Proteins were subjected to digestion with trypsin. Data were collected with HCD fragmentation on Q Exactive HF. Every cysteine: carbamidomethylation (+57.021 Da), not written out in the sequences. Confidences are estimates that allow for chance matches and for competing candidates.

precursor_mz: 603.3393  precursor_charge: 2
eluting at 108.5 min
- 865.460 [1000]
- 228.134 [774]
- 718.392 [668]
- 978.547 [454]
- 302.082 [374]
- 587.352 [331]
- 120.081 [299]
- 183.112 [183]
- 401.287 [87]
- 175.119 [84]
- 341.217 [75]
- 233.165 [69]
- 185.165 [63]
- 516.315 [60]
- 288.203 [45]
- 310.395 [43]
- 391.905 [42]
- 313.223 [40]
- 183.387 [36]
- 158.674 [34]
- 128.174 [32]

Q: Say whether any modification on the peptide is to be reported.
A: No modification to report.

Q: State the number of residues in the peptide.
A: It contains 11 residues.

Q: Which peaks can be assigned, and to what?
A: imm(F) (120.081) | y1 (175.119) | b3 (228.134) | y2 (288.203) | a4 (313.223) | b4 (341.217) | y3 (401.287) | y4 (516.315) | y5 (587.352) | y6 (718.392) | y7 (865.460) | y8 (978.547)

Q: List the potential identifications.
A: GAVLFMADIIR, almost certain